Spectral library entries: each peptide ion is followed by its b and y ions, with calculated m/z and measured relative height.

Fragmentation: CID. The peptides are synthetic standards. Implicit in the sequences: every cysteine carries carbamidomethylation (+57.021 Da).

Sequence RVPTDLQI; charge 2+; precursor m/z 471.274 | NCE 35
256.177=118 [b2];
260.160=84 [y2];
285.156=5 [b5++];
341.698=568 [b6++];
353.230=6 [b3];
373.245=34 [y3];
405.727=1000 [b7++];
454.277=96 [b4];
488.271=6 [y4];
569.304=207 [b5];
589.319=4 [y5];
682.388=284 [b6];
686.372=115 [y6];
785.440=2 [y7];
810.447=468 [b7]

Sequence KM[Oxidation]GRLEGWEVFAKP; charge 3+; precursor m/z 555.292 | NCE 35
167.083=2 [b3++];
244.166=24 [y2];
245.134=15 [b4++];
276.138=6 [b2];
281.173=4 [y5++];
315.203=6 [y3];
333.159=3 [b3];
345.695=5 [y6++];
366.197=17 [b6++];
438.734=12 [y7++];
462.271=16 [y4];
467.245=13 [y8++];
487.747=35 [b8++];
489.260=52 [b4];
531.766=22 [y9++];
561.340=24 [y5];
588.308=41 [y10++];
601.803=79 [b10++];
602.344=76 [b5];
666.359=63 [y11++];
675.337=295 [b11++];
690.382=29 [y6];
694.870=20 [y12++];
710.856=591 [b12++];
731.387=27 [b6];
768.387=194 [y13++];
774.903=1000 [b13++];
788.408=17 [b7];
876.461=4 [y7];
933.483=5 [y8];
974.488=13 [b8];
1062.526=1 [y9];
1103.530=9 [b9];
1175.609=1 [y10];
1202.599=13 [b10];
1331.711=1 [y11];
1349.667=6 [b11];
1388.732=1 [y12];
1420.704=8 [b12]

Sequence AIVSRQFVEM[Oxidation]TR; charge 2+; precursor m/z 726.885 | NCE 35
276.167=69 [y2];
284.197=99 [b3];
328.198=15 [b6++];
371.229=34 [b4];
423.202=332 [y3];
451.266=51 [b8++];
463.724=5 [y7++];
527.330=202 [b5];
541.774=40 [y8++];
552.245=157 [y4];
585.290=57 [y9++];
651.313=225 [y5];
655.389=131 [b6];
691.366=39 [y11++];
798.381=113 [y6];
802.457=159 [b7];
901.525=471 [b8];
926.440=201 [y7];
1030.568=1000 [b9];
1082.541=8 [y8];
1177.603=159 [b10];
1278.651=107 [b11]

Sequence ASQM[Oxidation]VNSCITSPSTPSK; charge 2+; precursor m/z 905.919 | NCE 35
287.135=2 [b3];
331.198=249 [y3];
432.245=58 [y4];
434.170=55 [b4];
459.251=1 [y9++];
519.277=16 [y5];
533.239=105 [b5];
539.266=1 [y10++];
616.330=1000 [y6];
647.282=52 [b6];
689.338=5 [y13++];
703.362=414 [y7];
734.314=40 [b7];
762.855=27 [y14++];
804.410=341 [y8];
826.885=131 [y15++];
870.401=46 [y16++];
894.344=26 [b8];
917.494=109 [y9];
1007.428=116 [b9];
1077.525=136 [y10];
1108.476=166 [b10];
1164.557=175 [y11];
1195.508=323 [b11];
1278.599=371 [y12];
1292.561=3 [b12];
1377.668=95 [y13];
1379.593=69 [b13];
1480.641=228 [b14];
1524.703=56 [y14];
1577.693=2 [b15];
1664.725=10 [b16]